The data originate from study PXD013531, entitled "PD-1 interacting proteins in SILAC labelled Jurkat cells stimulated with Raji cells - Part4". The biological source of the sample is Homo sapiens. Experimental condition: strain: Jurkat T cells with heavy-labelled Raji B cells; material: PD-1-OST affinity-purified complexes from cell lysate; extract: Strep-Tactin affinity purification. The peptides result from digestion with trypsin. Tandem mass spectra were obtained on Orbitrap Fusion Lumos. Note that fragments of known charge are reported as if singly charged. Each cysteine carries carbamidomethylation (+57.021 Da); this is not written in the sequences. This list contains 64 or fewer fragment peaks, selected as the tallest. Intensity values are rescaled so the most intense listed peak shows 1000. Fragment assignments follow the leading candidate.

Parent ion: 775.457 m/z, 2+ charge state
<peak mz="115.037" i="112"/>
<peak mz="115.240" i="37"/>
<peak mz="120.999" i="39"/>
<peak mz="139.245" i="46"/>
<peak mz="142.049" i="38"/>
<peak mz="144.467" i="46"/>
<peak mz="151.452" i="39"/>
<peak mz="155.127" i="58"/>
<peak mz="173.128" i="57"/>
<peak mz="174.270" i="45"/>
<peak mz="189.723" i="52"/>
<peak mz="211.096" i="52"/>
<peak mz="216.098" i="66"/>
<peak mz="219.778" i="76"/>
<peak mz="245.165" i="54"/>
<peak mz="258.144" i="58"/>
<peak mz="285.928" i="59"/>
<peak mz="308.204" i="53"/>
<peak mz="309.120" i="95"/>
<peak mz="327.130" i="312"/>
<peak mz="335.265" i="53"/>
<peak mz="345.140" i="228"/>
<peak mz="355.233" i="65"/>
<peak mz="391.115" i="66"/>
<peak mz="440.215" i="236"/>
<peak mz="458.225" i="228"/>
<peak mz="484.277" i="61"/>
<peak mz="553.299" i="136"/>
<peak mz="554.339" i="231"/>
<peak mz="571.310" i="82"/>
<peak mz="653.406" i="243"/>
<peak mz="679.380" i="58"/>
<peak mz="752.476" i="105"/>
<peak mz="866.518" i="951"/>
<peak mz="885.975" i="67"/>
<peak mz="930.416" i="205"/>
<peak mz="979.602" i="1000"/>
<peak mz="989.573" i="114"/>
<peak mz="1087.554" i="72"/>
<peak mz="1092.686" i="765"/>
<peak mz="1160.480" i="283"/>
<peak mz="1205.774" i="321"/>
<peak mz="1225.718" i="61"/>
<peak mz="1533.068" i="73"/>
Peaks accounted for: 155.127 y_1 | 216.098 int(SQ) | 327.130 b_3-H2O | 345.140 b_3 | 355.233 int(QLL) | 440.215 b_4-H2O | 458.225 b_4 | 553.299 b_5-H2O | 554.339 y_5 | 571.310 b_5 | 653.406 y_6 | 752.476 y_7 | 866.518 y_8 | 979.602 y_9 | 1092.686 y_10 | 1205.774 y_11
Likeliest peptide: ESQLLLNVVSQLAK[+8.0142]
Chance of being right: 99%
Molecular formula: C62[13C]6H120N16[15N]2O22 | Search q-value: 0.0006 | Source protein: Mitochondrial ribonuclease P catalytic subunit (PRORP, O15091) | Precursor neutral mass: 1548.899 Da | Residues whose order the peaks leave open: E1-Q3, S10-A13